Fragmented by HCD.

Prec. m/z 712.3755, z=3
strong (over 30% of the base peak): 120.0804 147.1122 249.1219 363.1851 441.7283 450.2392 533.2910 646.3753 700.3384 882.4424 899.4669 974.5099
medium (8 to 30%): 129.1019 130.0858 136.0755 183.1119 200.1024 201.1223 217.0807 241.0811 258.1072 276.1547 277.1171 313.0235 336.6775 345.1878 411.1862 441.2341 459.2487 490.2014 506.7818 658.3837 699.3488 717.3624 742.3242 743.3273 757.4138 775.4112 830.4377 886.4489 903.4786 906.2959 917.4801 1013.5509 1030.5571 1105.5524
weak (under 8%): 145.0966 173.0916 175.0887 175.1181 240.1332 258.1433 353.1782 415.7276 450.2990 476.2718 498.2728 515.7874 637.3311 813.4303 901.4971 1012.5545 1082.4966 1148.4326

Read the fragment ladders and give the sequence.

The precursor has m/z 712.3755 and charge 3+, which gives a neutral mass of 2134.105 Da.

y ions read from the C-terminal end; the starting point is water plus a proton (19.018):
y1 147.1122: +128.0944 = K
y2 276.1547: +129.0425 = E
y3 363.1851: +87.0304 = S
y4 476.2718: +113.0867 = L/I
y5 533.2910: +57.0192 = G
y6 646.3753: +113.0843 = L/I
y7 775.4112: +129.0359 = E
y8 903.4786: +128.0674 = Q
y9 974.5099: +71.0313 = A
y10 1105.5524: +131.0425 = M
From: last y ion; to: whole peptide (MH+); difference: 1029.56 = residues not identified by this step

Beginning at a proton (1.007), read the b ions from the N-terminus:
b? 717.3624: +716.3551 = residues not identified by this step
b? 830.4377: +113.0753 = L/I
b? 917.4801: +87.0424 = S
b? 1030.5571: +113.0770 = L/I

From these steps alone: (716.3551 Da)LSLMAQELGLSEK. Each L may be isoleucine.

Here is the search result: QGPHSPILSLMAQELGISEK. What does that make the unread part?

716.3551: QGPHSPI, 716.361 by calculation
Its calculated mass is 2134.109 Da, and the precursor gives 2134.105.

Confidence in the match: confident, 99%
Ions assigned: 147.11 y1 +K; 276.15 y2 +E; 363.19 y3 +S; 476.27 y4 +I; 533.29 y5 +G; 646.38 y6 +L; 775.41 y7 +E; 903.48 y8 +Q; 974.51 y9 +A; 1105.55 y10 +M; 717.36 b7; 830.44 b8 +L; 415.73 b8^2; 917.48 b9 +S; 459.25 b9^2; 1030.56 b10 +L; 515.79 b10^2; 129.10 y1-18; 130.09 y1-17; 258.14 y2-18; 173.09 y3-18^2; 757.41 y7-18; 886.45 y8-17; 490.20 b5-17; 699.35 b7-18; 700.34 b7-17; 813.43 b8-17; 899.47 b9-18; 450.24 b9-18^2; 1012.55 b10-18; 1013.55 b10-17; 506.78 b10-18^2; 183.11 internal-LS-18; 200.10 internal-AQ; 201.12 internal-LS; 217.08 internal-SE; 258.11 internal-QE